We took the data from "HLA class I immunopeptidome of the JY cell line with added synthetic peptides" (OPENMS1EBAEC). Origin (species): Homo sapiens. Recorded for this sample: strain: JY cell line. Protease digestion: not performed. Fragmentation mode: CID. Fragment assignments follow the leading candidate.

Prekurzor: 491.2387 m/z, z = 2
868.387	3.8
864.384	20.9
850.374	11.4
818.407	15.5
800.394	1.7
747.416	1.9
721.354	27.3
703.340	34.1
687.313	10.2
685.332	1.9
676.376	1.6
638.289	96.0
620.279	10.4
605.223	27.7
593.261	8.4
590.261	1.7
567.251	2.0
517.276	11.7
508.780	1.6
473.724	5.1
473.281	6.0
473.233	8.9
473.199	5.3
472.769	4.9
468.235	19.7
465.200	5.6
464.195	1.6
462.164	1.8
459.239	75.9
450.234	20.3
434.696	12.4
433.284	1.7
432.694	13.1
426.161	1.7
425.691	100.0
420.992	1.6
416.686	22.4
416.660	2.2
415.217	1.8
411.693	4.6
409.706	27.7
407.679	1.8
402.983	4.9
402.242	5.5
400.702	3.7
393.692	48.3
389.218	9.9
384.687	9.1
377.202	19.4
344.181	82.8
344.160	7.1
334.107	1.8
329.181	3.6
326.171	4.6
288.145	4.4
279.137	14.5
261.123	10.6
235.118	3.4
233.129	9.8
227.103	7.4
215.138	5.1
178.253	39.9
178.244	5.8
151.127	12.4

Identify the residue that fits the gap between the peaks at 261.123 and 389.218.
Here the gap is 128.095, a match for lysine (K) with its residue mass of 128.095.

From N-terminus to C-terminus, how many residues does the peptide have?
Residues: 9.

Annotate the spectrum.
279.137  y2 +M(ox)L
465.200  y4 +GE
593.261  y6 +GA
721.354  y7 +K
818.407  y8 +P
409.706  y8^2
261.123  b2 +YP
389.218  b3 +K
517.276  b5 +GA
703.340  b7 +GE
850.374  b8 +M(ox)
425.691  b8^2
215.138  y2-CH4SO
344.181  y3-CH4SO
800.394  y8-H2O
400.702  y8-H2O^2
685.332  b7-H2O
416.686  b8-H2O^2
233.129  a2
459.239  prec-CH4SO^2
334.107  internal GEM(ox)

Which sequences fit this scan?
YPKGAGEM(ox)L
ID confidence: confident

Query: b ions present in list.
b2, b3, b5, b7 and b8.